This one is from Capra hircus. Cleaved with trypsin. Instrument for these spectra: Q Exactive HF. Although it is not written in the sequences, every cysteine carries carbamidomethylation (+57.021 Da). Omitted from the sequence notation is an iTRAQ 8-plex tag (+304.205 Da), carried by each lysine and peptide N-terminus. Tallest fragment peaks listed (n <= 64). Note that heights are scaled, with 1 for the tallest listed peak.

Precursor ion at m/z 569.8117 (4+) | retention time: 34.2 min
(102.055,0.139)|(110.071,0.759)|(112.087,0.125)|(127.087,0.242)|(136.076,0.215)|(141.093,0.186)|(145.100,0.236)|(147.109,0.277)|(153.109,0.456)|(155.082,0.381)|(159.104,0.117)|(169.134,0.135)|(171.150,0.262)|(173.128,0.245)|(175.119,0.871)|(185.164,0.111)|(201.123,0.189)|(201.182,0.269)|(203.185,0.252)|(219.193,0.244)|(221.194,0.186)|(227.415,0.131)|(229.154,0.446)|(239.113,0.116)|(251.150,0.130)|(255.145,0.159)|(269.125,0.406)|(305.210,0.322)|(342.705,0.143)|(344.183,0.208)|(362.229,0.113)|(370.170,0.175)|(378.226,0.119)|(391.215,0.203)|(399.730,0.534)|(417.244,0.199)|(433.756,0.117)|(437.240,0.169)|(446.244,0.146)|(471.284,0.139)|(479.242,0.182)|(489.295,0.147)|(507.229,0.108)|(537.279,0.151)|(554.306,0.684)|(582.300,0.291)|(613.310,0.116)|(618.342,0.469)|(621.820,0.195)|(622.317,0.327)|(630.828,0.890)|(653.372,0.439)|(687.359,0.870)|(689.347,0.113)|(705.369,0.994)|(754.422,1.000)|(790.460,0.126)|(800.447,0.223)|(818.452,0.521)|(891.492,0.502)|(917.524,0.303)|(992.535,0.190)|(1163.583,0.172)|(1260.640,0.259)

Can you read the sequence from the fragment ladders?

The precursor at m/z 569.8117, charge 4+, has a neutral mass of 2275.218 Da.

In the y series, reading runs from the C-terminus and begins at water plus a proton (19.018):
y1 175.119: +156.101 = R
y3 417.244: +242.125 = a gap, perhaps E + L/I
y4 554.306: +137.062 = H
y5 653.372: +99.066 = V
y6 754.422: +101.050 = T
y7 891.492: +137.070 = H
y8 992.535: +101.043 = T
y10 1163.583: +171.048 = a gap, perhaps G + N
y11 1260.640: +97.057 = P
Step from the last y ion to MH+: 1015.58 = an unread stretch

Reading from the N-terminal end, the b series starts at a proton (1.007):
b2 489.295: +488.288 = a gap, perhaps P + S, after taking off the terminal +304.21
b3 618.342: +129.047 = E
b4 705.369: +87.027 = S
b5 818.452: +113.083 = L/I
b6 917.524: +99.072 = V

Across the two ladders, b 917.524 to the complement of y 1260.640: 99.07 = V

What the steps support is [488.288 Da]ESLVVP[171.048 Da]THTVH[242.125 Da]R; they leave the rest open. L = Leu or Ile.

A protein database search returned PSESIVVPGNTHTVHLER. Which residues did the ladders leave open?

[iTRAQ8plex]-PS weighs 488.290, for the gap of 488.288.
GN weighs 171.064, for the gap of 171.048.
LE weighs 242.127, for the gap of 242.125.
Calculated mass 2275.223 Da; observed 2275.218 Da.

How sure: secure
Marked peaks: 102.06 -> imm E, 110.07 -> imm H, 112.09 -> imm R-NH3, 127.09 -> PG-CO internal, 155.08 -> PG internal, 173.13 -> SI-CO internal, 175.12 -> y1, 201.12 -> SI internal, 239.11 -> TH internal, 251.15 -> HL internal, 269.13 -> PGN internal, 370.17 -> PGNT internal, 417.24 -> y3, 437.24 -> y7-H2O++, 446.24 -> y7++, 471.28 -> b2-H2O, 489.30 -> b2, 507.23 -> PGNTH internal, 537.28 -> y4-NH3, 554.31 -> y4, 582.30 -> y10++, 618.34 -> b3, 621.82 -> y11-H2O++, 622.32 -> y11-NH3++, 630.83 -> y11++, 653.37 -> y5, 687.36 -> b4-H2O, 705.37 -> b4, 754.42 -> y6, 790.46 -> a5, 800.45 -> b5-H2O, 818.45 -> b5, 891.49 -> y7, 917.52 -> b6, 992.54 -> y8, 1163.58 -> y10, 1260.64 -> y11